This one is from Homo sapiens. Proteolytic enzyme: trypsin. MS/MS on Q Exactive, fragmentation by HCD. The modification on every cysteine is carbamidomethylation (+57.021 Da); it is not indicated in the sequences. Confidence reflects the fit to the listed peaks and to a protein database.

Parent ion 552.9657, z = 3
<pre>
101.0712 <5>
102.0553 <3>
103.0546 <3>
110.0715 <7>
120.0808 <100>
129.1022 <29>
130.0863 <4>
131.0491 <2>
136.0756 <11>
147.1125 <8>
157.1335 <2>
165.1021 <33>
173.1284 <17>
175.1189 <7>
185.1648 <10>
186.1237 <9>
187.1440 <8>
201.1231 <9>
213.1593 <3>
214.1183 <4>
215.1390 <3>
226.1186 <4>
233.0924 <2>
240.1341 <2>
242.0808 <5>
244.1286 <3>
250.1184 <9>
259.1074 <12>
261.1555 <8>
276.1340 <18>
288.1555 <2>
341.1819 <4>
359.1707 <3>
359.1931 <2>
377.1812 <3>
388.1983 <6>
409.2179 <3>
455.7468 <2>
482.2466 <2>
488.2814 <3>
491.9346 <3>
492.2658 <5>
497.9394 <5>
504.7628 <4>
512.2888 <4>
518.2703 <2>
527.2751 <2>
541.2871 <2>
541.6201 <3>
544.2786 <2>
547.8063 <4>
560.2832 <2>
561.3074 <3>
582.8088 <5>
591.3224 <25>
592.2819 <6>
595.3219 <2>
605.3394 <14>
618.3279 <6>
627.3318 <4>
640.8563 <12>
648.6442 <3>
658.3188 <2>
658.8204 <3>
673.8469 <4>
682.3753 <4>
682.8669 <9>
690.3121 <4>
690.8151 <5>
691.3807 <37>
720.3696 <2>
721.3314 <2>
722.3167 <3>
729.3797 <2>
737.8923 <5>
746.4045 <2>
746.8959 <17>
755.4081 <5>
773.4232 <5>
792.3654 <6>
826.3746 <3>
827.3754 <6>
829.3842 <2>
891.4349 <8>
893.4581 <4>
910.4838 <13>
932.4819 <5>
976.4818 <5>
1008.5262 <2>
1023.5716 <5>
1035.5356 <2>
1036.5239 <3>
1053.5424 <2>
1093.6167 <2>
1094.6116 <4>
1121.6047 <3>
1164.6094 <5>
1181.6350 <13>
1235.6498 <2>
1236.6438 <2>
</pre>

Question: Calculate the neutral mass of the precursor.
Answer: First m/z − 1.00728, then × 3: 1655.875 Da.

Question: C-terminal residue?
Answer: K, that is, lysine.

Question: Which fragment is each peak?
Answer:
101.07	imm. Q
102.06	imm. E
110.07	imm. H
120.08	imm. F
129.10	y1-H2O
130.09	y1-NH3
147.11	y1
173.13	int. TV-CO
201.12	int. TV
244.13	y2-NH3
259.11	b2-NH3
261.16	y2
276.13	b2
288.16	int. TVS
359.17	b3-H2O
359.19	int. TVSA
377.18	b3
409.22	int. SALH
455.75	y7 2+
488.28	y4
512.29	y8 2+
547.81	y9 2+
582.81	y10-NH3 2+
591.32	y10 2+
640.86	y11 2+
682.38	y12-H2O 2+
682.87	y12-NH3 2+
691.38	y12 2+
746.40	y13-H2O 2+
755.41	y13 2+
773.42	y6
893.46	y7-NH3
910.48	y7
1023.57	y8
1094.61	y9
1164.61	y10-NH3
1181.64	y10

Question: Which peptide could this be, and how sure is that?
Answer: FQTVSALHRENLNK, probability 99%

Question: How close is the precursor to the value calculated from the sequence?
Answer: m/z (calc) = 552.9654; error = +0.6 ppm.

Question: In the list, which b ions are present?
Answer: b2 and b3.

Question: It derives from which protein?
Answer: Myosin-6 (MYH6, P13533), residues 646 to 659; it is shared, with other genes numbering 1.

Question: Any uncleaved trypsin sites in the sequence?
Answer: Missed cleavage count: 1; located after R9.